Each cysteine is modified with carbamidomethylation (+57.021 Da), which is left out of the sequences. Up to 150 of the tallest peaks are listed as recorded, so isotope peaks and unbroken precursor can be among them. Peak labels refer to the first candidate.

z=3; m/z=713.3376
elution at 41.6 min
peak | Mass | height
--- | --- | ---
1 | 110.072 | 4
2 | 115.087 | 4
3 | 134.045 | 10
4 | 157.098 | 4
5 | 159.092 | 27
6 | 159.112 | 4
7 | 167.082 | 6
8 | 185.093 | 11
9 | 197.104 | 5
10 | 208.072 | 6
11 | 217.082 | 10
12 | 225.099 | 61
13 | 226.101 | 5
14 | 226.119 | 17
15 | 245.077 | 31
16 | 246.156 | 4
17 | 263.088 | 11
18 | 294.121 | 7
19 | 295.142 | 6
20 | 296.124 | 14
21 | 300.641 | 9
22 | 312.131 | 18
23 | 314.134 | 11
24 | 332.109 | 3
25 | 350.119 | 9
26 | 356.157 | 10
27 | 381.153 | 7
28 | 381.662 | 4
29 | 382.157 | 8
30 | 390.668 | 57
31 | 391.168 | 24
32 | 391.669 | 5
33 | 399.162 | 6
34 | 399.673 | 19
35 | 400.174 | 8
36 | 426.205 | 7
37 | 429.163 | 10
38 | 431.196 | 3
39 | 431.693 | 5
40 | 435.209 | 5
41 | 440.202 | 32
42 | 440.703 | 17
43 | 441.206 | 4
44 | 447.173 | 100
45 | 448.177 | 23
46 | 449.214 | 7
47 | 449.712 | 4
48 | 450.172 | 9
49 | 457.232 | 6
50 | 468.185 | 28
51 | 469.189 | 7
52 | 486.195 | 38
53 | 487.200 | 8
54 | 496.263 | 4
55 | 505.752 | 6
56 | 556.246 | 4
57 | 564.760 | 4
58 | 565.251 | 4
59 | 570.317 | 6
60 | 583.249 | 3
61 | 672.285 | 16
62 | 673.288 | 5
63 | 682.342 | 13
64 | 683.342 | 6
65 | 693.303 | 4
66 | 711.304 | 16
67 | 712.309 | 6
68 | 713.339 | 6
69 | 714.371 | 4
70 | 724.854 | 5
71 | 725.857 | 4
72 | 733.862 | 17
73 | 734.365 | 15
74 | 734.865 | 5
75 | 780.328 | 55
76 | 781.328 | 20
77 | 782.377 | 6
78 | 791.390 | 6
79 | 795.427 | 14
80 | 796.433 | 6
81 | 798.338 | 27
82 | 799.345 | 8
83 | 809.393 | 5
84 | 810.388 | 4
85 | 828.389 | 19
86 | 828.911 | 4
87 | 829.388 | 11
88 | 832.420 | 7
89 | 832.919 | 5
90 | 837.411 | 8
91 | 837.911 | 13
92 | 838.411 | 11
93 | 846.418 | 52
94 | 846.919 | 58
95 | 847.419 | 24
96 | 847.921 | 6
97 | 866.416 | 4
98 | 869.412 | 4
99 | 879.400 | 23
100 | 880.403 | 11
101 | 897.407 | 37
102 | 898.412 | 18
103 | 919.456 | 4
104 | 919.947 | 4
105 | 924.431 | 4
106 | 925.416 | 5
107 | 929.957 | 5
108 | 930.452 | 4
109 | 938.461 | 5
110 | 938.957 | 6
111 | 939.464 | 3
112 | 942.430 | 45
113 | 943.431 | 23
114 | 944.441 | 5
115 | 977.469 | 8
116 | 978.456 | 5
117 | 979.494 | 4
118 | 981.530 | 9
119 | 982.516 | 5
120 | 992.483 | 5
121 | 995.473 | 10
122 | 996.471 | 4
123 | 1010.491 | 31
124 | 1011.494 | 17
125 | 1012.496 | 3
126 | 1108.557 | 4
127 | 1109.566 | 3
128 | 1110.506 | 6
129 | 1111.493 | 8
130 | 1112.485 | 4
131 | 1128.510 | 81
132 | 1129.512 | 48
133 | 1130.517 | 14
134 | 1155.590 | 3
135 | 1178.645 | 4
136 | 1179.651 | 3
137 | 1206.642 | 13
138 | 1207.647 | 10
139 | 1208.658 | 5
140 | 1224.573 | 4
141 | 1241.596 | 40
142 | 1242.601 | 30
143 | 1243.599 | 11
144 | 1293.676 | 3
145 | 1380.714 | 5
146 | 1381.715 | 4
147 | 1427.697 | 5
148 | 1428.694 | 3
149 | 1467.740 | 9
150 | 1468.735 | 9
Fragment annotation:
m/z 110.072: imm H
m/z 134.045: y1
m/z 157.098: internal-SP-CO
m/z 159.092: imm W
m/z 167.082: internal-SP-H2O
m/z 185.093: internal-SP
m/z 197.104: a2
m/z 217.082: internal-SE
m/z 225.099: b2
m/z 226.101: b2 M+1
m/z 226.119: internal-PQ
m/z 245.077: y2-H2O
m/z 263.088: y2
m/z 294.121: b3-H2O
m/z 296.124: internal-PSE-H2O
m/z 312.131: b3
m/z 314.134: internal-PSE
m/z 332.109: y3-H2O
m/z 350.119: y3
m/z 356.157: b7^2
m/z 381.153: b4-H2O
m/z 390.668: b8-H2O^2
m/z 391.168: b8-H2O^2 M+1
m/z 391.669: b8-H2O^2 M+2
m/z 399.162: b4
m/z 399.673: b8^2
m/z 400.174: b8^2 M+1
m/z 429.163: y4-H2O
m/z 440.202: b9-H2O^2
m/z 440.703: b9-H2O^2 M+1
m/z 441.206: b9-H2O^2 M+2
m/z 447.173: y4
m/z 448.177: y4 M+1
m/z 457.232: internal-WNR
m/z 468.185: b5-H2O
m/z 469.189: b5-H2O M+1
m/z 486.195: b5
m/z 487.200: b5 M+1
m/z 496.263: internal-NRPQ
m/z 505.752: b10^2
m/z 556.246: y9-NH3^2
m/z 564.760: y9^2
m/z 570.317: internal-LWNR
m/z 583.249: b6
m/z 672.285: y6
m/z 673.288: y6 M+1
m/z 693.303: b7-H2O
m/z 711.304: b7
m/z 712.309: b7 M+1
m/z 713.339: precursor^3
m/z 724.854: b13-H2O^2
m/z 733.862: b13^2
m/z 734.365: b13^2 M+1
m/z 734.865: b13^2 M+2
m/z 780.328: b8-H2O
m/z 781.328: b8-H2O M+1
m/z 798.338: b8
m/z 799.345: b8 M+1
m/z 828.389: y7
m/z 829.388: y7 M+1
m/z 837.411: b15-H2O^2
m/z 837.911: b15-NH3^2
m/z 838.411: b15-NH3^2 M+1
m/z 846.418: b15^2
m/z 846.919: b15^2 M+1
m/z 847.419: b15^2 M+2
m/z 847.921: b15^2 M+3
m/z 869.412: a9
m/z 879.400: b9-H2O
m/z 880.403: b9-H2O M+1
m/z 897.407: b9
m/z 898.412: b9 M+1
m/z 938.461: b17^2
m/z 938.957: b17^2 M+1
m/z 939.464: b17^2 M+2
m/z 942.430: y8
m/z 943.431: y8 M+1
m/z 944.441: y8 M+2
m/z 992.483: b10-H2O
m/z 1010.491: b10
m/z 1011.494: b10 M+1
m/z 1012.496: b10 M+2
m/z 1110.506: y9-H2O
m/z 1111.493: y9-NH3
m/z 1128.510: y9
m/z 1129.512: y9 M+1
m/z 1130.517: y9 M+2
m/z 1224.573: y10-NH3
m/z 1241.596: y10
m/z 1242.601: y10 M+1
m/z 1243.599: y10 M+2
m/z 1427.697: y12
m/z 1428.694: y12 M+1
Sequence: SHSSSPQSVLWNRPQPSED (very high, 99%)
Mods: none
Formula: C90H136N28O33
Mass error: +4.0 ppm
Explained intensity: 83%
Backbone bonds with an ion: 16 of 18
Protein match: Phosphatidylinositol-3,5-bisphosphate 3-phosphatase MTMR14 (MTMR14, Q8NCE2)
Stretches of unproven order: S1-H2, P14-Q15

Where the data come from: Organism: Homo sapiens. Fragmentation: HCD.